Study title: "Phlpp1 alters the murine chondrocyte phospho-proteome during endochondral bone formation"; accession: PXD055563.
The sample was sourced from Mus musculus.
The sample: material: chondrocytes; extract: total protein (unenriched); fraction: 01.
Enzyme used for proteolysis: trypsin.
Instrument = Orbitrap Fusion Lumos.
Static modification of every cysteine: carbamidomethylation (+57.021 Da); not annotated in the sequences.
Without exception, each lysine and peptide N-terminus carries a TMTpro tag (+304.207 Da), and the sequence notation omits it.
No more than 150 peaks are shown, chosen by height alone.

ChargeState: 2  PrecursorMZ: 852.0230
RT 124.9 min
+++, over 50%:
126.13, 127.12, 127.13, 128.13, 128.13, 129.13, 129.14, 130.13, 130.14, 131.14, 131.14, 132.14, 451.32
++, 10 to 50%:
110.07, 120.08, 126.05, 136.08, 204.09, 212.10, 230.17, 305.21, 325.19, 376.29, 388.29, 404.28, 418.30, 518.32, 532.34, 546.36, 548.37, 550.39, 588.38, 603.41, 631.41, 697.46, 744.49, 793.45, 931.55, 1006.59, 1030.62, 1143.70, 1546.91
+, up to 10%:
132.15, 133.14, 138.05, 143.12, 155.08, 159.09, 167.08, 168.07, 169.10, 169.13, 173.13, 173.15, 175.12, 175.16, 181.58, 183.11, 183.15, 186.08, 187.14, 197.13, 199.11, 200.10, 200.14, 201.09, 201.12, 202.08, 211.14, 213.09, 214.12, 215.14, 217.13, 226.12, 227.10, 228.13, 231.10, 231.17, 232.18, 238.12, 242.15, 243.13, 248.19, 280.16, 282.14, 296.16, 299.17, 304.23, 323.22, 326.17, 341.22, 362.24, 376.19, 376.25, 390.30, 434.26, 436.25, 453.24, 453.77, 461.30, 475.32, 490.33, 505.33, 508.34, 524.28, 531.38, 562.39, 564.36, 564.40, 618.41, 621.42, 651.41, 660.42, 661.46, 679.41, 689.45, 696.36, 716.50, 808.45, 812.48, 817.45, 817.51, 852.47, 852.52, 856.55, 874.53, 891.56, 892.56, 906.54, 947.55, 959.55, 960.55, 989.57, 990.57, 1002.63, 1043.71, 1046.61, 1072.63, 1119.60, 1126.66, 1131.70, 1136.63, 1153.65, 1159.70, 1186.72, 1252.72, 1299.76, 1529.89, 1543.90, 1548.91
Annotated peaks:
y1 451.32
y2 550.39
y3 697.46
y4 812.48
y5 959.55
y6 1072.63
y8 1299.76
b1 404.28
b2 518.32
b3 631.41
b4 744.49
b5 891.56
b6 1006.59
b7 1153.65
b8 1252.72
b5-NH3 874.53
b7-NH3 1136.63
a1 376.29
a2 490.33
a3 603.41
a4 716.50
int. NI-CO 200.14
int. NI 228.13
int. NIL 341.22
int. LFD 376.19
imm. F 120.08
whole tag 305.21
reporter 126.13
reporter 127.12
reporter 127.13
reporter 128.13
reporter 128.13
reporter 129.13
reporter 129.14
reporter 130.13
reporter 130.14
reporter 131.14
reporter 131.14
reporter 132.14
reporter 132.15
reporter 133.14
Leading candidate: VNILFDFVK - very strong
Elemental formula: C70[13C]14H133N13[15N]4O19 | Calculated monoisotopic mass: 1702.0315 Da | Protein: Eukaryotic translation initiation factor 5 (Eif5, P59325) | Position in protein: 238-246 | Taxon: Mus musculus